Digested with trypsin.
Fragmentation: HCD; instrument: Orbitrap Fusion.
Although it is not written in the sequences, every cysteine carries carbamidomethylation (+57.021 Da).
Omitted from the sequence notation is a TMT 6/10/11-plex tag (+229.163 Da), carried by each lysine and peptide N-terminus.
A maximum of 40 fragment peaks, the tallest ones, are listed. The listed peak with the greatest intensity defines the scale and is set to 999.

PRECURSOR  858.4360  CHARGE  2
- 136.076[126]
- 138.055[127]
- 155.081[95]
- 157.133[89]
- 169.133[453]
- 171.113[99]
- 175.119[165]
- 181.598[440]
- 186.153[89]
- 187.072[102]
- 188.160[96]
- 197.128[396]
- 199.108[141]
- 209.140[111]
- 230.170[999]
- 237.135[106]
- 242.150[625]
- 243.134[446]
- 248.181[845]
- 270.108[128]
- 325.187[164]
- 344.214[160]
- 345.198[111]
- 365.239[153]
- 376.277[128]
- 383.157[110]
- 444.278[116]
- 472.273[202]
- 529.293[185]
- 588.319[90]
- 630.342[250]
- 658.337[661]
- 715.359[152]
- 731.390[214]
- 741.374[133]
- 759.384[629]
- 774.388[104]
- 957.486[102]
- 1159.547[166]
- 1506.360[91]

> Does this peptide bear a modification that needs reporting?
No.

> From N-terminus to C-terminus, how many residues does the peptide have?
Number of residues: 14.

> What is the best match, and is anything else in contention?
{"NQGETPTSDTPVQL": "firm"}

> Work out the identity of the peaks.
| m/z | ion |
|---|---|
| 230.170 | intact tag |
| 242.150 | y2-H2O |
| 243.134 | y2-NH3 |
| 325.187 | internal PVQ |
| 344.214 | b1 |
| 444.278 | a2 |
| 472.273 | b2 |
| 529.293 | b3 |
| 630.342 | a4 |
| 658.337 | b4 |
| 731.390 | a5 |
| 741.374 | b5-H2O |
| 759.384 | b5 |
| 957.486 | b7 |
| 1159.547 | b9 |

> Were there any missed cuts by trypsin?
No, none.

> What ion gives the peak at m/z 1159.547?
m/z 1159.547 is labelled b9, which refers to the first 9 residues (NQGETPTSD), charge 1+.